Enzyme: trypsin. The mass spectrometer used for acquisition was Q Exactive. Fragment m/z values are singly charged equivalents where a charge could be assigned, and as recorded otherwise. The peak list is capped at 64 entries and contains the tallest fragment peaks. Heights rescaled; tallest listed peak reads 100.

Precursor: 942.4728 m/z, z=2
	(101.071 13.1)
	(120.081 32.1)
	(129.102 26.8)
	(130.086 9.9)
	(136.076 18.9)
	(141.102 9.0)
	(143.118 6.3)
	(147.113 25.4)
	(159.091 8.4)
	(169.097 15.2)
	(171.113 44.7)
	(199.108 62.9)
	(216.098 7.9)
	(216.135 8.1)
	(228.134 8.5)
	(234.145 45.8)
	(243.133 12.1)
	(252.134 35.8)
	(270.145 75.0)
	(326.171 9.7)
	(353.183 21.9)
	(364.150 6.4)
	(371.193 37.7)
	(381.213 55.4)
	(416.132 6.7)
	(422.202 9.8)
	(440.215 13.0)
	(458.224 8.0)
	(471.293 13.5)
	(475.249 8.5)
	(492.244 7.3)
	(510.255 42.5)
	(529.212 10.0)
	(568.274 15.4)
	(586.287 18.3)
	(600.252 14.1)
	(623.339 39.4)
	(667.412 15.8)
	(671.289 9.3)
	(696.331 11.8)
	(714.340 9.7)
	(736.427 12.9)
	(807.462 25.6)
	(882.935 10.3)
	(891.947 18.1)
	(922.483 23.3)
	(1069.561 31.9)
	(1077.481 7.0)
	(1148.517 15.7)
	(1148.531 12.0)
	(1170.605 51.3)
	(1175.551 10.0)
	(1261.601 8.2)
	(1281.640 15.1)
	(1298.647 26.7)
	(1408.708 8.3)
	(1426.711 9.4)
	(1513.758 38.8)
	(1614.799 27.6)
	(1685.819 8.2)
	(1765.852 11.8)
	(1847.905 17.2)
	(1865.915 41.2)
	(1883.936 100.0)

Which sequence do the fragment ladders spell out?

Precursor: m/z 942.4728; charge: 2+; neutral mass: 1882.931 Da.

From a start of water plus a proton (19.018), the y ions read from the C-terminal end:
y1 147.113: +128.095 = K
y2 234.145: +87.032 = S
y3 381.213: +147.068 = F
y4 510.255: +129.042 = E
y5 623.339: +113.084 = L/I
y6 736.427: +113.088 = L/I
y7 807.462: +71.035 = A
y8 922.483: +115.021 = D
y9 1069.561: +147.078 = F
y10 1170.605: +101.044 = T
y11 1298.647: +128.042 = Q
y12 1426.711: +128.064 = Q
y13 1513.758: +87.047 = S
y14 1614.799: +101.041 = T
y15 1685.819: +71.020 = A
Mass difference, last y ion to MH+: 198.12 = a gap that may be P + T, or V + V (this step gives no order)

b-ion ladder, read starting at the N-terminus, from a single proton (1.007):
b2 199.108: +198.101 = a gap that may be P + T (this step gives no order)
b3 270.145: +71.037 = A
b4 371.193: +101.048 = T
b5 458.224: +87.031 = S
b6 586.287: +128.063 = Q
b7 714.340: +128.053 = Q
b ion 1077.481: +363.141 = a stretch that the mass alone does not identify
b ion 1148.517: +71.036 = A
b ion 1261.601: +113.084 = L/I

From these steps alone: [gap 198.101]ATSQQTFDALLEFSK. L stands for leucine or isoleucine, which have the same mass.

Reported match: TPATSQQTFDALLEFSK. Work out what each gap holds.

198.101 Da is TP, whose residues add up to 198.100.
The whole peptide comes to 1882.931 Da, against 1882.931 measured.

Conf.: confident, 99%
Fragment matches: y1 (147.113); y2 (234.145); y3 (381.213); y4 (510.255); y5 (623.339); y6 (736.427); y7 (807.462); y8 (922.483); y9 (1069.561); y10 (1170.605); y11 (1298.647); y12 (1426.711); y13 (1513.758); y14 (1614.799); y15 (1685.819); y16++ (891.947); b2 (199.108); b3 (270.145); b4 (371.193); b5 (458.224); b6 (586.287); b7 (714.340); b10 (1077.481); b11 (1148.517); b12 (1261.601); y1-H2O (129.102); y1-NH3 (130.086); y2-H2O (216.135); y4-H2O (492.244); y11-NH3 (1281.640); y12-H2O (1408.708); y16-NH3 (1765.852); y16-H2O++ (882.935); b3-H2O (252.134); b4-H2O (353.183); b5-H2O (440.215); b6-H2O (568.274); b7-H2O (696.331); a2 (171.113); prec (1883.936); internal PA-CO (141.102); internal PA (169.097); internal SQ (216.098); internal LE (243.133); internal TFD (364.150); imm Q (101.071); imm F (120.081)